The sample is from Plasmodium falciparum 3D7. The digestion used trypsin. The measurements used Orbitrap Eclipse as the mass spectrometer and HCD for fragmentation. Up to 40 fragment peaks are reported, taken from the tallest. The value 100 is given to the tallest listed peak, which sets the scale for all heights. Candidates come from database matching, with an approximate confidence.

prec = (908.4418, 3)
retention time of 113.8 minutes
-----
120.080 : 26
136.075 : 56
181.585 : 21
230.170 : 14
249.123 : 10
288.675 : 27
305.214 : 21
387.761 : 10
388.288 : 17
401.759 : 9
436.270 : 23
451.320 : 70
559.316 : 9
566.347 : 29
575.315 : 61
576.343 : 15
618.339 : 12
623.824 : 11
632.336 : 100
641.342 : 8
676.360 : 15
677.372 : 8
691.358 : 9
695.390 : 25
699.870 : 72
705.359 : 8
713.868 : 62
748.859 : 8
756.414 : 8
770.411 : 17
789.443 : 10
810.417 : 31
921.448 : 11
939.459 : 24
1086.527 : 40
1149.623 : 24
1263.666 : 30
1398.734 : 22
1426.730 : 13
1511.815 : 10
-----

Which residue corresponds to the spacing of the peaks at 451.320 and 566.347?
The separation is 115.027, consistent with aspartate (D) at residue mass 115.027.

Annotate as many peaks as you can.
immonium F at 120.08, immonium Y at 136.08, b(2)++ at 288.68, whole tag at 305.21, b(4)++ at 401.76, b(5)-H3PO4++ at 436.27, y(1) at 451.32, b(2)-NH3 at 559.32, y(2) at 566.35, b(7)-H3PO4++ at 575.32, b(2) at 576.34, b(8)-H3PO4++ at 632.34, y(3) at 695.39, b(9)-H3PO4++ at 713.87, b(10)-H3PO4++ at 770.41, y(4) at 810.42, y(5)-H2O at 921.45, y(5) at 939.46, y(6) at 1086.53, b(7)-H3PO4 at 1149.62, b(8)-H3PO4 at 1263.67, b(9)-H3PO4 at 1426.73

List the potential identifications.
- (tmtpro)-RDIIS(ph)YDNYIFEDEDK(tmtpro), probability 99%

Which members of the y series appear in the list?
y1, y2, y3, y4, y5 and y6.

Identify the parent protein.
Ubiquitin carboxyl-terminal hydrolase 1, putative (PF3D7_0104300, Q8I296), residues 132 to 147.